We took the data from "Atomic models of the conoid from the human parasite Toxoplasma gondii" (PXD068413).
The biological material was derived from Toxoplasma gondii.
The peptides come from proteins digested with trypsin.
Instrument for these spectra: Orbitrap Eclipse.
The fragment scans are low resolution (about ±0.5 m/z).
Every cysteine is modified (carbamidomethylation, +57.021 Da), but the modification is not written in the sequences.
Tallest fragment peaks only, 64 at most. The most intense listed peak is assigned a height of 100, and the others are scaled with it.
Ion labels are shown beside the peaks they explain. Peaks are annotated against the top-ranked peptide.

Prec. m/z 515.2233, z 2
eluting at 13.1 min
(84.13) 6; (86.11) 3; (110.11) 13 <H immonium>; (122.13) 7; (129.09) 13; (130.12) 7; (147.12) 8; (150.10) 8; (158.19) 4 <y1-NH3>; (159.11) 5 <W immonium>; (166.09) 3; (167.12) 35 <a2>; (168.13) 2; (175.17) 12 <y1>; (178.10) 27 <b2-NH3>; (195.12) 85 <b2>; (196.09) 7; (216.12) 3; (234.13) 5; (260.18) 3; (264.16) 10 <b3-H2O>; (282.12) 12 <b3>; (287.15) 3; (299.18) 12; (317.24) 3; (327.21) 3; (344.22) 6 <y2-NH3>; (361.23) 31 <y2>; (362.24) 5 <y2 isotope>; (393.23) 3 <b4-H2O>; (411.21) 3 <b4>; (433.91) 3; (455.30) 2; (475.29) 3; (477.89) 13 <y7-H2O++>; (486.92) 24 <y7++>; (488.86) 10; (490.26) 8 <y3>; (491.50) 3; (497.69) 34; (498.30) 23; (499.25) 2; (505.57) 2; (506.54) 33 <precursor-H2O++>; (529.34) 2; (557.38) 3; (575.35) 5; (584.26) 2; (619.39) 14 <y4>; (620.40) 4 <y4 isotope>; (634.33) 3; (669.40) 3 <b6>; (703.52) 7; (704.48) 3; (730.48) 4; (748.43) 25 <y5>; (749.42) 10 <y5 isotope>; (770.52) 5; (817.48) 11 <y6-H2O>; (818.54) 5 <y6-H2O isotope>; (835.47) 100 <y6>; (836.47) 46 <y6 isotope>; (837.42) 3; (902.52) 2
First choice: GHSEEEWR
Match probability: 99%
Modifications: none
Formula: C43H60N14O16
Theoretical neutral mass: 1028.4312 Da
Precursor error: +0.8 ppm
Intensity explained: 71%
Bond coverage: 7 of 7
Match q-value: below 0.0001
Protein match: Alveolin domain containing intermediate filament IMC5 (ALV11, S8EX64)
Protein positions: 493-500
Precursor neutral mass: 1028.432 Da